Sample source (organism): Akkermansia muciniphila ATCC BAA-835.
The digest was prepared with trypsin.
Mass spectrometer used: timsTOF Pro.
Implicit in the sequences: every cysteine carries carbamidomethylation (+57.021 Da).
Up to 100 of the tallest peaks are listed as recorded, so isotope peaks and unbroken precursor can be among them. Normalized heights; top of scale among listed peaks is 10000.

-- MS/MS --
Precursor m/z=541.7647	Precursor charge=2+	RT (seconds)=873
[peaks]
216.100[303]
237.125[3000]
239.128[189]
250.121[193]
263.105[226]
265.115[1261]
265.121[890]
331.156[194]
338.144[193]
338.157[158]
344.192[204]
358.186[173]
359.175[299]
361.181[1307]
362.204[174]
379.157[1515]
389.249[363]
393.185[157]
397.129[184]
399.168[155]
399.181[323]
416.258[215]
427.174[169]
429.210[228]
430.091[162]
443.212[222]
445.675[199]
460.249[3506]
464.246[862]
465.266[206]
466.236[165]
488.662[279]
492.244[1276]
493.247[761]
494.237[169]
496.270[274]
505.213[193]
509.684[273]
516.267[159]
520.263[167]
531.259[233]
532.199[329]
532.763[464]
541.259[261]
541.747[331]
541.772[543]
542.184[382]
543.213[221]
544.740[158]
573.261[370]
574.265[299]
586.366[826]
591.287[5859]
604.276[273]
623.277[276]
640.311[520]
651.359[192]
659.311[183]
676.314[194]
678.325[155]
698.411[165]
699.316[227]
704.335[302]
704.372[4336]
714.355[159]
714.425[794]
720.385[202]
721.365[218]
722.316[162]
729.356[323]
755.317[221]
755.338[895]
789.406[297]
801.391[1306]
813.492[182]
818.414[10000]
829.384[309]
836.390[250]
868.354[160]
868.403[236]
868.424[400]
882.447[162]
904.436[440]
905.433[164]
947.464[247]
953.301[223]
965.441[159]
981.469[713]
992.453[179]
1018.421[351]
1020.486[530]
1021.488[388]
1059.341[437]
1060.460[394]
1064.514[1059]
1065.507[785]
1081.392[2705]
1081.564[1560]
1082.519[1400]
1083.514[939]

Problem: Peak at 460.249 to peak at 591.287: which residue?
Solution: Difference 131.038, in line with methionine (M) (residue mass 131.040).

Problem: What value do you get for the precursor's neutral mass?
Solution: Applying (m/z − 1.00728) × 2 yields 1081.515 Da.

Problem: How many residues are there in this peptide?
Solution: 9 residues long.

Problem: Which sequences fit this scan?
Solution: TYNLMVGER
Probability correct: 0.99

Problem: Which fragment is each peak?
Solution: a2 237.125; b2 265.121; internal-NLM 359.175; y3 361.181; b3 379.157; y4 460.249; a4 464.246; b4 492.244; b4 isotope 493.247; p-H2O++ 532.763; y5 591.287; b5 623.277; b6-H2O 704.335; y6 704.372; y7-NH3 801.391; y7 818.414; y8 981.469; p 1082.519; p isotope 1083.514
Likely interfering peptide: TNIDFMSQK/2 at m/z 542.26, with y3 362.204; y5 640.311; b6 722.316; y6 755.338; y7 868.424